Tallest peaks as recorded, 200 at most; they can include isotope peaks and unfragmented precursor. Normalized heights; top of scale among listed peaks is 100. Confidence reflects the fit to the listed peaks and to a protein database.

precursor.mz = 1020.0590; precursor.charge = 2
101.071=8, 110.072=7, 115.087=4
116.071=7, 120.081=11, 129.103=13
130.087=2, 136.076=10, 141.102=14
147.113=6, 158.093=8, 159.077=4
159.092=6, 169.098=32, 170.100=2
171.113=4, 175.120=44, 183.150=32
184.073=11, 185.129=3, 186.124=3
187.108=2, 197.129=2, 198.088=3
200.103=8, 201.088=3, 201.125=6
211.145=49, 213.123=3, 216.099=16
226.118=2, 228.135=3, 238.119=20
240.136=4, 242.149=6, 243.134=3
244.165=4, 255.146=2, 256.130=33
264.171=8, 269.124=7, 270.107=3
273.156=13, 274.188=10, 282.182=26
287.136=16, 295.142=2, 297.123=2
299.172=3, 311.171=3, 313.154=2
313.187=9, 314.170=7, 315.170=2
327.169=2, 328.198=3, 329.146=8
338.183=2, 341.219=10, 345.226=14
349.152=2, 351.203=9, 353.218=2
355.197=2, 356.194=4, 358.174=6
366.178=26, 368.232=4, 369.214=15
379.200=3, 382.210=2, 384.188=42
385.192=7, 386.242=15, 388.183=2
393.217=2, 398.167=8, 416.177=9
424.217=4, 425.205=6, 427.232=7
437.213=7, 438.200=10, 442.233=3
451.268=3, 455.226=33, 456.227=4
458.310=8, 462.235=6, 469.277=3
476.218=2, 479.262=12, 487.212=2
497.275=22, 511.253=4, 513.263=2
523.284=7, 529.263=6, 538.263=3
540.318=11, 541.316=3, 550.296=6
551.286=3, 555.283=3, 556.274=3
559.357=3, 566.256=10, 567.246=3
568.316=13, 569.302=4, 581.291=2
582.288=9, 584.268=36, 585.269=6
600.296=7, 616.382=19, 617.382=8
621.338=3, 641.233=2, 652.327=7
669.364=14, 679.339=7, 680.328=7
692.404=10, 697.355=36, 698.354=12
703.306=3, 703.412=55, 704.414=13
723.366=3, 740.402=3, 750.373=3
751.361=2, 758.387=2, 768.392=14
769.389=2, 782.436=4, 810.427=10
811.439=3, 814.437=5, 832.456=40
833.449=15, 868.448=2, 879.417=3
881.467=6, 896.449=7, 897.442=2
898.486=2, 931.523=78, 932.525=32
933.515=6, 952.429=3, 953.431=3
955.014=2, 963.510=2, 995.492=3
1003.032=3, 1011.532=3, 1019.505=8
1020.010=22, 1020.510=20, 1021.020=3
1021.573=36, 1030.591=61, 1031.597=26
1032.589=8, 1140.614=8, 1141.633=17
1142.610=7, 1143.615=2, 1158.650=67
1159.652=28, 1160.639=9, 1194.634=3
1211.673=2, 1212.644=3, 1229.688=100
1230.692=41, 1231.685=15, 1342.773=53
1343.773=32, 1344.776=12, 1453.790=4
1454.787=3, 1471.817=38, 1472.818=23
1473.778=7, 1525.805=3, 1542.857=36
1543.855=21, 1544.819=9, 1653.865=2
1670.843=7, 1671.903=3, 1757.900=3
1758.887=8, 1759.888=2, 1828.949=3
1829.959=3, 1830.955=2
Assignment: LPASQAELAQVVESGTLAVR (99%)
Formula: C88H151N25O30
Precursor mass error: -1.2 ppm
Matched intensity: 71%
From protein: Rho termination factor N-terminal domain-containing protein (NCU04232, Q1K7K0)
Order not fixed by the main ion series: L1-P2
Annotated peaks:
y12	1229.69
y9	931.52
y11	1158.65
y10	1030.59
y7	703.41
y13	1342.77
b2	211.15
y1	175.12
PASQ internal	384.19
y12 isotope	1230.69
y8	832.46
y14	1471.82
PASQAE internal	584.27
y15	1542.86
b7	697.36
PASQA internal	455.23
PAS internal	256.13
a2	183.15
y9 isotope	932.53
PA internal	169.10
y13 isotope	1343.77
y11 isotope	1159.65
b3	282.18
y10 isotope	1031.60
y14 isotope	1472.82
b5	497.28
y15 isotope	1543.86
PAS-H2O internal	238.12
y6	616.38
y11-NH3	1141.63
ASQ internal	287.14
SQ internal	216.10
y12 2nd isotope	1231.69
b4	369.21
PA-CO internal	141.10
y3	345.23
b6	568.32
y7 isotope	704.41
b5-H2O	479.26
y13 2nd isotope	1344.78
b7 isotope	698.35
a6	540.32
y2	274.19
a4	341.22
LAQ internal	313.19
SQAE internal	416.18
b4-H2O	351.20
Imm-Q	101.07
QAE internal	329.15
QA internal	200.10
y1-NH3	158.09
b3-H2O	264.17
y4	458.31
y6 isotope	617.38
AEL internal	314.17
PASQ internal isotope	385.19
b7-H2O	679.34
ASQ-H2O internal	269.12
b7-NH3	680.33
ASQA internal	358.17
b6-H2O	550.30
b9	881.47
PASQAE internal isotope	585.27
y8-H2O	814.44
AV internal	171.11
PASQA internal isotope	456.23
AS internal	159.08
b6-NH3	551.29
a5	469.28
AQV internal	299.17
QAEL internal	442.23
QV internal	228.14
LA internal	185.13
SQ-H2O internal	198.09
EL internal	243.13
y5	559.36
AE internal	201.09
y3-NH3	328.20
y12-H2O	1211.67
y19-NH3^2+	955.01
AEL internal isotope	315.17
PA internal isotope	170.10

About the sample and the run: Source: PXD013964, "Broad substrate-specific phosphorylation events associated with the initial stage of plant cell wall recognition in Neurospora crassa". The sample material stems from Neurospora crassa. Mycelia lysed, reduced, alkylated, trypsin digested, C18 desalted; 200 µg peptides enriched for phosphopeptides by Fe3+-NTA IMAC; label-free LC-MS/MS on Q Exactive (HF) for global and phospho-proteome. Sample details: strain: FGSC 2489; genotype: wild type; medium: Vogel's salts, pre-grown on 2% sucrose; treatment: D-xylose; dose: 2 mM; time: 2 minute. Digested with trypsin.